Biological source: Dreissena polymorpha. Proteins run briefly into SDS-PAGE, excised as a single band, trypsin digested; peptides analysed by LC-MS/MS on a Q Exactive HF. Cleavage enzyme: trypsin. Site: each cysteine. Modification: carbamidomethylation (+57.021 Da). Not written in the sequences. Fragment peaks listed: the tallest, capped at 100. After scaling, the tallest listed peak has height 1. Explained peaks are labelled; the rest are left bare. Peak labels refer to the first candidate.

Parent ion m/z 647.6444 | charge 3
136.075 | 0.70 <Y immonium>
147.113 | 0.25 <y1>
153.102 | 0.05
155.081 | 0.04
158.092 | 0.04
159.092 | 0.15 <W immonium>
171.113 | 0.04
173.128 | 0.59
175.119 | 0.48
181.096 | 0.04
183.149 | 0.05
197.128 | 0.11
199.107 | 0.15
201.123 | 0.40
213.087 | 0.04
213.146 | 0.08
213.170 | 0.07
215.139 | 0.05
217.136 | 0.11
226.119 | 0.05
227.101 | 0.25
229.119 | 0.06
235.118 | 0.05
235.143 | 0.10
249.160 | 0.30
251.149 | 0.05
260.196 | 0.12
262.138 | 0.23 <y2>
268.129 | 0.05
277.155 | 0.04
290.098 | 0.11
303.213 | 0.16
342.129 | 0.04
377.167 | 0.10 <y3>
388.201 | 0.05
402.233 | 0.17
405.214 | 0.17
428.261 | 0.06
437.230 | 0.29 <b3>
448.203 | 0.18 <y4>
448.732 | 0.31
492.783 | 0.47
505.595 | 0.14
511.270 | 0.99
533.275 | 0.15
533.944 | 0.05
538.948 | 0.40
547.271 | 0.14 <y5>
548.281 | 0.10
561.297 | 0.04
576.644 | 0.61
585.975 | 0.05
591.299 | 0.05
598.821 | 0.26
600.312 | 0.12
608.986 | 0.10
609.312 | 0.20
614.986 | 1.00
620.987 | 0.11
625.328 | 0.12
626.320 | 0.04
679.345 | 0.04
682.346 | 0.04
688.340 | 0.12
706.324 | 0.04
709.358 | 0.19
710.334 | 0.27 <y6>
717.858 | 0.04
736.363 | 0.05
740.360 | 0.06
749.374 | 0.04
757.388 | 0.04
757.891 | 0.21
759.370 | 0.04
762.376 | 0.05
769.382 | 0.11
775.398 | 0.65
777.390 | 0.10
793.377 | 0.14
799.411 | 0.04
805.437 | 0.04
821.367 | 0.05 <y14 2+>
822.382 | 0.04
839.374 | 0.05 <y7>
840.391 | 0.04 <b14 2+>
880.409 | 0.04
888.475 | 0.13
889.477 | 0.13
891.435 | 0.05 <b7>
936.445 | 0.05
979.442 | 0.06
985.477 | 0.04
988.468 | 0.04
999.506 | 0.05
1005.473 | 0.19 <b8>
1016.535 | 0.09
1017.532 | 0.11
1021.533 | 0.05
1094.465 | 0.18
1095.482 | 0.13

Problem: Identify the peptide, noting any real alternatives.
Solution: WIHPEIDNPEYVADDK
Confidence: probable, 90%

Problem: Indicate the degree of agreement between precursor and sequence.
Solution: The error is +8.3 ppm relative to the theoretical m/z of 647.6390.

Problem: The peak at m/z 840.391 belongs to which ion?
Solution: m/z 840.391 is b14 2+: the first 14 residues (WIHPEIDNPEYVAD), charge 2+.

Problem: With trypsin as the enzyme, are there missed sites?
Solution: None.

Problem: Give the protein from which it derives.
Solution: Calreticulin (DPMN_030533, A0A9D4RI67), residues 290 to 305.